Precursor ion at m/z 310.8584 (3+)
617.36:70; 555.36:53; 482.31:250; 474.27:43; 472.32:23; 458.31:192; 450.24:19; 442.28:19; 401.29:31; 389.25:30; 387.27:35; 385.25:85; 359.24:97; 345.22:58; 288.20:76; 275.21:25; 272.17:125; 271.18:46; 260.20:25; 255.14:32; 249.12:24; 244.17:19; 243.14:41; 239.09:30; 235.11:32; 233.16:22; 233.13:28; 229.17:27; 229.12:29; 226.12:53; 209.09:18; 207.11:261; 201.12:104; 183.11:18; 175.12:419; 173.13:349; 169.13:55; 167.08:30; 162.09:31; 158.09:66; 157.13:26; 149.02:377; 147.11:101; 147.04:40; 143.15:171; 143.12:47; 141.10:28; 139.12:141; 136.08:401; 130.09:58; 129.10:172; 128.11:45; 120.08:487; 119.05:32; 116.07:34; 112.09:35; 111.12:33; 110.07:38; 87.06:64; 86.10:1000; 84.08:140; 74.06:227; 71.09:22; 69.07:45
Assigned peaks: 86.10 (imm L/I); 173.13 (a2+); 74.06 (y1++); 129.10 (y1-H2O+); 84.08 (imm K-NH3); 201.12 (b2+); 147.11 (y1+); 617.36 (y5+); 87.06 (imm N); 130.09 (y1-NH3+); 389.25 (y3+); 275.21 (y2+); 183.11 (b2-H2O+)
Shortlist:
  LSIDINKK, 0.90
Calculated monoisotopic mass: 929.5546 Da; Precursor error: -1.3 ppm; Intensity explained: 35%; Bonds covered: 5 of 7; Observed mass: 929.553 Da; Order not fixed by the main ion series: L1-S2, D4-I5

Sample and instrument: The sample derives from Schistosoma mansoni. Sample details: material: male head; time: adult, 45 days after mouse infection; sex: male. Enzymatic digestion was performed using trypsin.